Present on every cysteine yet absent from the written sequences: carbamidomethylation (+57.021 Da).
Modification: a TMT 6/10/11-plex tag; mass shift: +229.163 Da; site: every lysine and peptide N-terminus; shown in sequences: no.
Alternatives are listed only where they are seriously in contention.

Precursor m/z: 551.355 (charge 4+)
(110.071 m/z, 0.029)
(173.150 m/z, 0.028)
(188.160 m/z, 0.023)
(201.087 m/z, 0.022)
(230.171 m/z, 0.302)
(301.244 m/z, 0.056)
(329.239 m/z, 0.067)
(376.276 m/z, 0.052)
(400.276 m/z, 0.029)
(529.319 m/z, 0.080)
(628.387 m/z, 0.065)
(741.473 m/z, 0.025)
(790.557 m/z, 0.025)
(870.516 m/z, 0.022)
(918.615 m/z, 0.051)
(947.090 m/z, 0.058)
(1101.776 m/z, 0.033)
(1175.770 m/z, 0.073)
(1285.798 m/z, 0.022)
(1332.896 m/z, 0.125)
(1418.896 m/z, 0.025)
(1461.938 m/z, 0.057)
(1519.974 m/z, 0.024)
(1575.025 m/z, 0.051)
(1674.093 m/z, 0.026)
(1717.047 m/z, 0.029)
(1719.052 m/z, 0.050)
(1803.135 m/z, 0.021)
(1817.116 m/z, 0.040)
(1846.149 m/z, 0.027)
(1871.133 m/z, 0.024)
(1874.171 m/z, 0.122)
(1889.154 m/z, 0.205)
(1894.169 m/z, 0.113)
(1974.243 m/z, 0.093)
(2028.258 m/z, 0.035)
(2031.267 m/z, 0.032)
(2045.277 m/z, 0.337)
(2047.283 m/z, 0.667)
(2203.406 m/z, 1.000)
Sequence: VAEVLEGKGAGKK
Estimated probability: 99%
Formula: C88[13C]16H180N20[15N]4O26; Matched intensity: 28%; Protein match: Alanyl-tRNA editing protein Aarsd1 (AARSD1, Q9BTE6); Observed mass: 2201.391 Da; Order not fixed by the main ion series: G7-K8, G9-A10, G11-K12
Assignments: {"intact tag": 230.171, "y7": 1332.896, "y12": 1874.171, "b3": 529.319, "b1": 329.239, "b4": 628.387, "y8": 1461.938, "a1": 301.244, "y1": 376.276, "y5": 918.615, "y9": 1575.025, "b2": 400.276, "y10": 1674.093, "y3": 790.557, "b5": 741.473, "b6": 870.516, "y11": 1803.135}

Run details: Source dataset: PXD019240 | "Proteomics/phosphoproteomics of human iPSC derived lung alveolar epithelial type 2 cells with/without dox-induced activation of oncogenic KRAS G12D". The sample was sourced from Homo sapiens. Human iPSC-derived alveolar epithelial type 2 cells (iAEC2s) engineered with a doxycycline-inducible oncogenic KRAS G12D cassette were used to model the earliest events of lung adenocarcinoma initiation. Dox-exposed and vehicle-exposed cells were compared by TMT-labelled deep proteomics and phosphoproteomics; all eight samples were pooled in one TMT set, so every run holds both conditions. Conditions of this sample: strain: iPSC line with NKX2-1 GFP and SFTPC tdTomato reporters; material: iPSC-derived alveolar epithelial type 2 cells; genotype: doxycycline-inducible KRAS G12D in AAVS1; extract: whole proteome; tmt mix: doxycycline vs vehicle. Proteolysis was carried out with trypsin. Instrument for these spectra: Q Exactive HF-X. Fragments with a clear isotope pattern were recalculated as singly charged ions.